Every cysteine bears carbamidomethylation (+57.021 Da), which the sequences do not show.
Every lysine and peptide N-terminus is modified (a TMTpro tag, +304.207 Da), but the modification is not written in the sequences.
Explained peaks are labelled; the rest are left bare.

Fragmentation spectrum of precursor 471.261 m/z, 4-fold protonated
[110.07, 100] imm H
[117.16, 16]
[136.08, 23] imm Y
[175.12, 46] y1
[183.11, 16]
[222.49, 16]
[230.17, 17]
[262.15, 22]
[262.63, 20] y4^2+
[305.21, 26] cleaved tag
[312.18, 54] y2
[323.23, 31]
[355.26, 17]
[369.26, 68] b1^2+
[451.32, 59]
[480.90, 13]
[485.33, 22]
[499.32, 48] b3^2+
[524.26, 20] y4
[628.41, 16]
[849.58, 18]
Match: KPYVM[Oxidation]DPDHR (confidence 99%)
PTMs: oxidation on M5 | Intensity explained: 61% | Bonds covered: 5 of 9 | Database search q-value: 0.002 | Observed mass: 1881.015 Da | Residues the ladder does not order: P2-Y3, V4-D6, P7-D8

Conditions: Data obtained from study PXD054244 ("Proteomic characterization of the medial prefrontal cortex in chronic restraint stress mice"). The biological material was derived from Mus musculus. The sample: material: medial prefrontal cortex. The digestion used trypsin. Mass spectrometer: Orbitrap Fusion Lumos.